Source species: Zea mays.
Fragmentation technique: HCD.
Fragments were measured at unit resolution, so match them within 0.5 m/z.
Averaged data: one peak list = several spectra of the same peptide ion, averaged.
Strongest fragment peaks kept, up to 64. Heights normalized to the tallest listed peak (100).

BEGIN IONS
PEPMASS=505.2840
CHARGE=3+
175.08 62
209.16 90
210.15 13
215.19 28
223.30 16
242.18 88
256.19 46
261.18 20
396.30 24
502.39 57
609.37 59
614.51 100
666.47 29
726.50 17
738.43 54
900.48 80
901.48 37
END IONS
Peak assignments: 614.51 is y(6)+, 609.37 is b(6)+, 900.48 is b(8)+ +QY, 242.18 is y(2)-H2O+, 901.48 is b(8)+ 13C
Peptide: SVAHVDQYLAAVIK
Match probability: 0.60
Alternative assignments: something else 0.40